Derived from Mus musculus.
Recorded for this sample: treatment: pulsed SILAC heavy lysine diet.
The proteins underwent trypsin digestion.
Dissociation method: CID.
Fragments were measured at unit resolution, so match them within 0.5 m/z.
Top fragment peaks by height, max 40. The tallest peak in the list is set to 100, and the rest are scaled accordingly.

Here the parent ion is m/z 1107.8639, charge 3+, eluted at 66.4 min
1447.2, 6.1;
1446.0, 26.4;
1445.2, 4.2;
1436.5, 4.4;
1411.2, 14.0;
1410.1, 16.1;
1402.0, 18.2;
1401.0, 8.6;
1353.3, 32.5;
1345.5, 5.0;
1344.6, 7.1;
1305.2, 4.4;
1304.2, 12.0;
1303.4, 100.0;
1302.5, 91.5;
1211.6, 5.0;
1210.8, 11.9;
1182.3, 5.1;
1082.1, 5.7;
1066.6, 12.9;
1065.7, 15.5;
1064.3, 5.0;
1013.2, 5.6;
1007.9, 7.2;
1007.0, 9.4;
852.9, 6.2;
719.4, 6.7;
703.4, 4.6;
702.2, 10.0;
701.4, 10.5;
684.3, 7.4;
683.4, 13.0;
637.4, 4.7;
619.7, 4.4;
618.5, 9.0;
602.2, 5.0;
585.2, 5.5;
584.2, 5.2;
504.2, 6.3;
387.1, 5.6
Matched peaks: {"y8+": 1065.7, "y22++": 1302.5, "y24++ +NT": 1410.1, "y25++ +A": 1445.2, "y26+++ +M[Oxidation]": 1013.2, "b5+": 504.2, "b6+ +N": 618.5, "b7+ +T": 719.4, "y24-H2O++": 1401.0, "y26-H2O+++": 1007.0, "b7-H2O+": 701.4, "y8+ isotope": 1066.6}
Best hit: VSVM[Oxidation]ANTPSGPVEAFDFAEYQPELFEKFR
Match probability: 0.60
Next best: none